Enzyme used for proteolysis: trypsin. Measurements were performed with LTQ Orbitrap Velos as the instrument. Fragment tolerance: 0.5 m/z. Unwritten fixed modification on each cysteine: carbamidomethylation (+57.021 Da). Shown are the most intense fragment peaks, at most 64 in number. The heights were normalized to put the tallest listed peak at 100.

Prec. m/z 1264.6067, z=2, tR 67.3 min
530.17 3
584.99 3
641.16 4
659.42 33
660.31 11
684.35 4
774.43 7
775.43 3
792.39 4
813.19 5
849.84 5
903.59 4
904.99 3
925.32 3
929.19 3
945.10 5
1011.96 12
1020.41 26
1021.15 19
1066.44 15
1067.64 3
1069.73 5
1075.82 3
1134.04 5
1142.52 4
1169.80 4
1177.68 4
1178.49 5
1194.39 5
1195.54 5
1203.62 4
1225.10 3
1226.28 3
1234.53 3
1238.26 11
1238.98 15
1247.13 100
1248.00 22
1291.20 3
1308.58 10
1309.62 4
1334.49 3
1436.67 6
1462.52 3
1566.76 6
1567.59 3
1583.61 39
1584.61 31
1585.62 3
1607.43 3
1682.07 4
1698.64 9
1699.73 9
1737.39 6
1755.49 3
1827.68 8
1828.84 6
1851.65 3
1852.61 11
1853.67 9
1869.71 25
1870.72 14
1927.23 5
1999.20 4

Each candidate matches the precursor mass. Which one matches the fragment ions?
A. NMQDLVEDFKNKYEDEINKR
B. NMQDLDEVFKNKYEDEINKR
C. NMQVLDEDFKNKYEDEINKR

Candidate A.

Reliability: very strong, 99%
Annotated peaks: [(1583.61, "y12"), (659.42, "y5"), (1584.61, "y12 iso1"), (1020.41, "y16(2+)"), (1869.71, "b15"), (1066.44, "y8"), (1870.72, "b15 iso1"), (1011.96, "y16-H2O(2+) or y16-NH3(2+)"), (660.31, "y5 iso1"), (1852.61, "b15-NH3"), (1308.58, "y10"), (1853.67, "b15-NH3 iso1"), (1698.64, "y13"), (1699.73, "y13 iso1"), (1827.68, "y14"), (774.43, "y6"), (1436.67, "y11"), (1566.76, "y12-NH3"), (1828.84, "y14 iso1"), (849.84, "y13(2+)"), (1194.39, "y9"), (813.19, "b7-NH3"), (903.59, "y7"), (1203.62, "b10-NH3"), (1309.62, "y10 iso1"), (792.39, "y12(2+)"), (641.16, "y5-H2O"), (684.35, "b6-NH3"), (1334.49, "b11"), (775.43, "y6 iso1"), (530.17, "y4"), (584.99, "b5-NH3"), (1462.52, "b12"), (1567.59, "y12-NH3 iso1"), (1851.65, "b15-H2O")]